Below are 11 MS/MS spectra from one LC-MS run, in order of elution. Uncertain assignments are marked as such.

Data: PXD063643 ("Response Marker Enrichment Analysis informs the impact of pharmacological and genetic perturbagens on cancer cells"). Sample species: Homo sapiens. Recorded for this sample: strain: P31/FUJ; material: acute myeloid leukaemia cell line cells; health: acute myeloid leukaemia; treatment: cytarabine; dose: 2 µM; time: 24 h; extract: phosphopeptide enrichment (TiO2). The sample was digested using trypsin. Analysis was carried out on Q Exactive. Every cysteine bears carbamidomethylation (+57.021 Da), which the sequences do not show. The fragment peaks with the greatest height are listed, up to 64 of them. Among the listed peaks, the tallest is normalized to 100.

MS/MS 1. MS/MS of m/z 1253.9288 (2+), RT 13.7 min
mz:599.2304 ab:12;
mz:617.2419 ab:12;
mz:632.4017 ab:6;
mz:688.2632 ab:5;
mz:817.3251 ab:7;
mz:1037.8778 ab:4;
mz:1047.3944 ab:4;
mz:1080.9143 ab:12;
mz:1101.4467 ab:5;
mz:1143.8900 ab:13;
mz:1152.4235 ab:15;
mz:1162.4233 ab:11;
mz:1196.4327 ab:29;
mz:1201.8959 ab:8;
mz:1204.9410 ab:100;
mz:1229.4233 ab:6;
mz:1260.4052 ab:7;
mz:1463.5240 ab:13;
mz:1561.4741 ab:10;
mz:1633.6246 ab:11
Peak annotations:
| m/z | ion |
|---|---|
| 1260.4052 | y11 |
| 1561.4741 | y14 +GED |
| 1196.4327 | y21(2+) |
| 617.2419 | b5 |
| 817.3251 | b7 +AE |
| 1633.6246 | b14 |
| 1143.8900 | b20(2+) |
| 1047.3944 | y10-H3PO4 |
| 1162.4233 | y11-H3PO4 |
| 1463.5240 | y14-H3PO4 |
| 599.2304 | b5-H2O |
| 1229.4233 | b11-H2O |
| 1152.4235 | b21-H3PO4(2+) |
| 1204.9410 | prec-H3PO4(2+) |
Candidate: DDEKEAEEGEDDRDS[Phospho]ANGEDDS [more likely than not, 75%]; or DDEKEAEEGEDDRDSANGEDDS[Phospho] [less likely, 15%]
Same sequence; the site is what is uncertain.

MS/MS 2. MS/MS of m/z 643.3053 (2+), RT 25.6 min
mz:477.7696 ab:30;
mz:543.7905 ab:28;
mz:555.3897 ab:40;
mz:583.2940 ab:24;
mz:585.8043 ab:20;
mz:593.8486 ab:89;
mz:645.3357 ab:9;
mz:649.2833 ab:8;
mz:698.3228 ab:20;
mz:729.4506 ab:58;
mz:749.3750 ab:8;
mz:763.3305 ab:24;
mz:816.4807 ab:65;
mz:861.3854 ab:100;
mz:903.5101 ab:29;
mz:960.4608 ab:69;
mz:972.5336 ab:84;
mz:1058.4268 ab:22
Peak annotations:
| m/z | ion |
|---|---|
| 555.3897 | y5 |
| 729.4506 | y7 +SS |
| 816.4807 | y8 +S |
| 903.5101 | y9 +S |
| 972.5336 | y10-H3PO4 |
| 543.7905 | y11-H3PO4(2+) |
Candidate: TNS[Phospho]SSSSPVVLK [highly likely, 90%]; or T[Phospho]NSSSSSPVVLK [less likely, 5%]
Same sequence; the site is what is uncertain.
Modifications: phosphorylation on S3
Elemental formula: C50H89N14O23P
Calculated mass: 1284.5963 Da

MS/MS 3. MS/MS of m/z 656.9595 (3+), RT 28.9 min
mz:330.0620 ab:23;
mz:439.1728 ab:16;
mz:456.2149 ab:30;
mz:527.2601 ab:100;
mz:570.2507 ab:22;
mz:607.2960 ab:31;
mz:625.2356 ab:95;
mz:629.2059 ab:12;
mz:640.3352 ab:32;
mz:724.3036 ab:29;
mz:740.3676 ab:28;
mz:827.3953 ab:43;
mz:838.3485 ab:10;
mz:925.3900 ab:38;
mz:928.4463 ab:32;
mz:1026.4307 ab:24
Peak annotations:
| m/z | ion |
|---|---|
| 439.1728 | y3 +S[Phospho]PR |
| 625.2356 | y5 +AD |
| 724.3036 | y6 +V |
| 838.3485 | y7 +N |
| 925.3900 | y8 +S |
| 1026.4307 | y9 +T |
| 456.2149 | y4-H3PO4 |
| 527.2601 | y5-H3PO4 |
| 740.3676 | y7-H3PO4 |
| 827.3953 | y8-H3PO4 |
| 928.4463 | y9-H3PO4 |
Candidate: GTENGVNGTLTSNVADS[Phospho]PR [highly likely, 90%]
Modifications: phosphorylation on S17
Elemental formula: C75H126N25O35P
Calculated mass: 1967.8586 Da
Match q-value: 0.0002

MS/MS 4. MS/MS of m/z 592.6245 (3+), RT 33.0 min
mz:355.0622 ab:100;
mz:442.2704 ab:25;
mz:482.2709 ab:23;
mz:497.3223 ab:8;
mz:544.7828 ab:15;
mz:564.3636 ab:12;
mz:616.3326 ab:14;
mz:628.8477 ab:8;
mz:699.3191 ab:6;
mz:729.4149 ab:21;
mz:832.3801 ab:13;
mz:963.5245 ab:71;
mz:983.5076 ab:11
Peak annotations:
| m/z | ion |
|---|---|
| 442.2704 | y4 |
| 616.3326 | y6 +SS |
| 729.4149 | y7 +L |
| 963.5245 | y9 +PH |
| 482.2709 | y9(2+) |
Candidate: LGSSS[Phospho]TSIPHLSSPPTK [less likely, 20%]; or LGS[Phospho]SSTSIPHLSSPPTK [less likely, 20%]; or LGSS[Phospho]STSIPHLSSPPTK [less likely, 20%]; or LGSSSTS[Phospho]IPHLSSPPTK [less likely, 15%]; or something unlisted [less likely, 25%]
Same sequence; the site is what is uncertain.

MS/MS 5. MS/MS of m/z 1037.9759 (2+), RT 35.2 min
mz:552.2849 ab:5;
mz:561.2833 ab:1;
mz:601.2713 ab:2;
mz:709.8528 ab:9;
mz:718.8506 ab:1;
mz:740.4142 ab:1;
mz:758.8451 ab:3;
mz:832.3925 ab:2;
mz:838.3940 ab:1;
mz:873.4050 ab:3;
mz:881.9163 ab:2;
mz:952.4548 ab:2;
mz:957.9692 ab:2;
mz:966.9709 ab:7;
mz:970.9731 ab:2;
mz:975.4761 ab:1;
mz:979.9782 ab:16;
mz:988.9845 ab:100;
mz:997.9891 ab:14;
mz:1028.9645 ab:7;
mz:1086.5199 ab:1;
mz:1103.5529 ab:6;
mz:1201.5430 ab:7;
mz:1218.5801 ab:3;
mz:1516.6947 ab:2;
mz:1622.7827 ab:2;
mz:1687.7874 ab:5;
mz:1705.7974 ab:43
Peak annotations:
| m/z | ion |
|---|---|
| 838.3940 | y6 |
| 1201.5430 | y9 +SFE |
| 601.2713 | y9(2+) |
| 1516.6947 | y12 +SID |
| 758.8451 | y12(2+) |
| 1622.7827 | b14 |
| 740.4142 | y6-H3PO4 |
| 1103.5529 | y9-H3PO4 |
| 552.2849 | y9-H3PO4(2+) |
| 1218.5801 | y10-H3PO4 |
| 709.8528 | y12-H3PO4(2+) |
| 881.9163 | y15-H3PO4(2+) |
| 1705.7974 | b15-H3PO4 |
| 988.9845 | prec-H3PO4(2+) |
| 1028.9645 | prec-H2O(2+) |
Candidate: TLQTDSIDSFETQRT[Phospho]PR [highly likely, 85%]; or TLQTDSIDSFET[Phospho]QRTPR [less likely, 5%]
Same sequence; the site is what is uncertain.
Modifications: phosphorylation on T15
Elemental formula: C83H136N25O35P
Calculated mass: 2073.9368 Da
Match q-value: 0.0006

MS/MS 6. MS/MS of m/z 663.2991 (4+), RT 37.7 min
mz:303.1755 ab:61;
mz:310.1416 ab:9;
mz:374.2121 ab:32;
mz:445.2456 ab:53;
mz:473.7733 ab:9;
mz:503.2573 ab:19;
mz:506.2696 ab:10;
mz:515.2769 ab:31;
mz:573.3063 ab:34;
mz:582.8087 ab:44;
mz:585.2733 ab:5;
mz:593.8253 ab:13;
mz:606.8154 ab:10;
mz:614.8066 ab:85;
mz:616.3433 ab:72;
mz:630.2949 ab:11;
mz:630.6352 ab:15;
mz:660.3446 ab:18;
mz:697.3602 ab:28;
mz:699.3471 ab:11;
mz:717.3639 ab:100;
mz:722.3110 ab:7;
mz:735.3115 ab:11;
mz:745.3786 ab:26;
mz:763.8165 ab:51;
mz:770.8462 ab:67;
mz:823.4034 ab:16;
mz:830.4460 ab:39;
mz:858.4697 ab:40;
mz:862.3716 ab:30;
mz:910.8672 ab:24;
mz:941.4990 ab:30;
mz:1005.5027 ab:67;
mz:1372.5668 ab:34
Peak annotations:
| m/z | ion |
|---|---|
| 303.1755 | y3 +AGR |
| 374.2121 | y4 +A |
| 445.2456 | y5 +A |
| 573.3063 | y7 +GA |
| 660.3446 | y8 +S |
| 717.3639 | y9 +G |
| 830.4460 | y10 +L |
| 722.3110 | b13(2+) |
| 910.8672 | b16(2+) +T[Phospho]PV |
| 699.3471 | y9-H2O |
| 763.8165 | b14-H3PO4(2+) |
Candidate: GPPDFSSDEEREPT[Phospho]PVLGSGAAAAGR [about even, 40%]; or GPPDFS[Phospho]SDEEREPTPVLGSGAAAAGR [less likely, 25%]; or GPPDFSS[Phospho]DEEREPTPVLGSGAAAAGR [less likely, 20%]
Same sequence; the site is what is uncertain.

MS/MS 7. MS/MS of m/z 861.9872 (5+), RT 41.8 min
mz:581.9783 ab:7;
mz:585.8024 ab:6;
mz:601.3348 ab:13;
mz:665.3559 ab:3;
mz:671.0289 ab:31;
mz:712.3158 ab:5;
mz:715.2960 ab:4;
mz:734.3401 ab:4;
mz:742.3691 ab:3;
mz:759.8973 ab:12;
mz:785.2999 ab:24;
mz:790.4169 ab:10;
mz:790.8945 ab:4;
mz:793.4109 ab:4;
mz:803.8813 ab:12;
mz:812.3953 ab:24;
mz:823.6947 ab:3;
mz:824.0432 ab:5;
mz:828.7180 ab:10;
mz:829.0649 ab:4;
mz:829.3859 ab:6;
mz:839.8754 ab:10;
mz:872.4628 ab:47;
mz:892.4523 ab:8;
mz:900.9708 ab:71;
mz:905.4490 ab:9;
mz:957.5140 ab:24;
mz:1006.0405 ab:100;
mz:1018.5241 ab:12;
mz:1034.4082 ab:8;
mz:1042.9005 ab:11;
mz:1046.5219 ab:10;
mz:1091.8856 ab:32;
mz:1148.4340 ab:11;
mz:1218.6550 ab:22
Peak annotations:
| m/z | ion |
|---|---|
| 790.4169 | y6 |
| 905.4490 | y7 +D |
| 1018.5241 | y8 +L |
| 1218.6550 | y10 +SL |
| 759.8973 | y13(2+) +SNV |
| 872.4628 | y15(2+) +PQ |
| 581.9783 | y15(3+) |
| 900.9708 | y16(2+) +G |
| 957.5140 | y17(2+) +L |
| 1006.0405 | y18(2+) +P |
| 671.0289 | y18(3+) |
| 715.2960 | b7 |
| 1091.8856 | b20(2+) |
| 1148.4340 | b21(2+) +I |
| 892.4523 | y16-NH3(2+) |
| 1042.9005 | b20-H3PO4(2+) |
Candidate: GAAEEEQQDSGS[Phospho]EPRGDEDDIPLGPQSNVSLLDQHQHLK [about even, 45%]; or GAAEEEQQDS[Phospho]GSEPRGDEDDIPLGPQSNVSLLDQHQHLK [about even, 45%]
Same sequence; the site is what is uncertain.

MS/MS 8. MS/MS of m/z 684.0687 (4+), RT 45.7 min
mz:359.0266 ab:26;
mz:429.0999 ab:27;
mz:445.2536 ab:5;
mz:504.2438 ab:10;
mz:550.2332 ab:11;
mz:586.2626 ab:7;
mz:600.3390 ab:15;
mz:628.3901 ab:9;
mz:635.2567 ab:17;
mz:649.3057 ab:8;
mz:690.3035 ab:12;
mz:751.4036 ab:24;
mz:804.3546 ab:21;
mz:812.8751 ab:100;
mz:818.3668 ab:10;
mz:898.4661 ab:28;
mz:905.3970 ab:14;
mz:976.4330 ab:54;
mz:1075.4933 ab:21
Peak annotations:
| m/z | ion |
|---|---|
| 504.2438 | y4 |
| 690.3035 | y6 +GE |
| 818.3668 | y8 +GA |
| 905.3970 | y9 +S |
| 976.4330 | y10 +A |
| 1075.4933 | y11 +V |
| 812.8751 | y16(2+) |
| 804.3546 | y16-NH3(2+) |
| 751.4036 | b8-H3PO4 |
| 898.4661 | b9-H3PO4 |
| 649.3057 | int. PNSNHV |
Candidate: S[Phospho]PVIGSEVFLPNSNHVASGAGEAEER [more likely than not, 80%]; or SPVIGS[Phospho]EVFLPNSNHVASGAGEAEER [less likely, 10%]
Same sequence; the site is what is uncertain.

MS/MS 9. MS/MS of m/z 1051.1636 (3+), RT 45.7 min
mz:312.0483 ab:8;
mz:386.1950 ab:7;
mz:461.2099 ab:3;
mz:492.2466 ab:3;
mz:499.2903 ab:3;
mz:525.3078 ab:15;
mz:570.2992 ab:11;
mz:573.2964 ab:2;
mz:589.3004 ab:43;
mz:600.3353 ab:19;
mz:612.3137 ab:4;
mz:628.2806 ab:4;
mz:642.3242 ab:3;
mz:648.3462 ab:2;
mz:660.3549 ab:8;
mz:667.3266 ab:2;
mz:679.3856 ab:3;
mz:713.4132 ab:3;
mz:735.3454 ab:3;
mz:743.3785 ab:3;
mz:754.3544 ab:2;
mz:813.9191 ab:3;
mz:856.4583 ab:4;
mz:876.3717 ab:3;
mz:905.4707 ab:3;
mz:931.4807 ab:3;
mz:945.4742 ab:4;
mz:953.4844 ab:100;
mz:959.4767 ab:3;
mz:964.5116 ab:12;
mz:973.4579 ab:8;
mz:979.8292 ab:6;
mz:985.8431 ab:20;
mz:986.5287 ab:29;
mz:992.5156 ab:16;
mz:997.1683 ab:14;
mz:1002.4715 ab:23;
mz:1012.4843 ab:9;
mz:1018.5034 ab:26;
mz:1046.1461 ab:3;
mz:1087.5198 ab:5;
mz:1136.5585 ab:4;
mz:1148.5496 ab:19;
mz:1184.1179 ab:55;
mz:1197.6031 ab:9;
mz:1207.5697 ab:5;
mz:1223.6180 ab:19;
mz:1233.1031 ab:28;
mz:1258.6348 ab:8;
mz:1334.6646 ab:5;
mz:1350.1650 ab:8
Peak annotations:
| m/z | ion |
|---|---|
| 492.2466 | y4 |
| 589.3004 | y5 +P |
| 1148.5496 | y10 |
| 499.2903 | b4 |
| 973.4579 | b9 |
| 1258.6348 | b12 +ATL |
| 813.9191 | b15(2+) +PDR |
| 1002.4715 | b18(2+) +PLS[Phospho] |
| 525.3078 | y5-CH4SO |
| 642.3242 | y6-H2O |
| 743.3785 | y7-H3PO4 |
| 856.4583 | y8-H3PO4 |
| 1334.6646 | y25-H3PO4(2+) |
| 953.4844 | b18-H3PO4(2+) |
| 1197.6031 | b22-H3PO4(2+) |
| 1233.1031 | b23-H3PO4(2+) |
| 1018.5034 | prec-H3PO4(3+) |
Candidate: KQELANSSDATLPDRPLS[Phospho]PPLT[Phospho]APPTM[Oxidation]K [highly likely, 90%]
Modifications: phosphorylation on S18, phosphorylation on T22 and oxidation on M27
Elemental formula: C129H217N35O50P2S
Calculated mass: 3150.4709 Da
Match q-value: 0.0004

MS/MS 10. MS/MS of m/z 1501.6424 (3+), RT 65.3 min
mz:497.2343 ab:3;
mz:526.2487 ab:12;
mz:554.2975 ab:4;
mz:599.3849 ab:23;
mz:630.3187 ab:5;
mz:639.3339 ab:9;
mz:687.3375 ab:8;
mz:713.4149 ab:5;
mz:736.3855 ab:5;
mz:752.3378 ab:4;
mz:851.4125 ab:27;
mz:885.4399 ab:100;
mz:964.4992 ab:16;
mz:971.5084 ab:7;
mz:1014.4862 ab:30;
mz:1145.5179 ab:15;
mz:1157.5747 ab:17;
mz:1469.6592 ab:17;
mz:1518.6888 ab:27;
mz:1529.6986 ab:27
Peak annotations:
| m/z | ion |
|---|---|
| 599.3849 | y5 |
| 713.4149 | y6 +N |
| 971.5084 | y8 +EE |
| 1157.5747 | y10 +GE |
| 1529.6986 | y13 +NEE |
| 736.3855 | b7 |
| 851.4125 | b8 +D |
| 964.4992 | b9 +L |
| 526.2487 | int. PEALD |
| 639.3339 | int. PEALDL |
Candidate: VPEPEALDLPDDLNLDS[Phospho]EDKNGGEDTDNEEGEEENPLEIK [about even, 45%]; or VPEPEALDLPDDLNLDSEDKNGGEDT[Phospho]DNEEGEEENPLEIK [less likely, 15%]; or something unlisted [about even, 40%]
Same sequence; the site is what is uncertain.

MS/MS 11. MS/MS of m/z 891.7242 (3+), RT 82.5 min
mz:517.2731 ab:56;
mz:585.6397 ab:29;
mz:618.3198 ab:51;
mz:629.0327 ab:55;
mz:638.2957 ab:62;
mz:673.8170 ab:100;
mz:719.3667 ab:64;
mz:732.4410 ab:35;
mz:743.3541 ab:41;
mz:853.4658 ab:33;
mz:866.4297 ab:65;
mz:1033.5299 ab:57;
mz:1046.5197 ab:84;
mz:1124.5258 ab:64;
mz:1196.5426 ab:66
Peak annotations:
| m/z | ion |
|---|---|
| 517.2731 | y4 |
| 618.3198 | y5 +T |
| 719.3667 | y6 +T |
| 866.4297 | y7 +F |
| 1124.5258 | y9 +EE |
Candidate: SLNWSSFVDNT[Phospho]FAEEFTTQNQK [less likely, 25%]; or SLNWSS[Phospho]FVDNTFAEEFTTQNQK [less likely, 10%]; or SLNWS[Phospho]SFVDNTFAEEFTTQNQK [less likely, 10%]; or S[Phospho]LNWSSFVDNTFAEEFTTQNQK [less likely, 10%]; or something unlisted [about even, 45%]
Same sequence; the site is what is uncertain.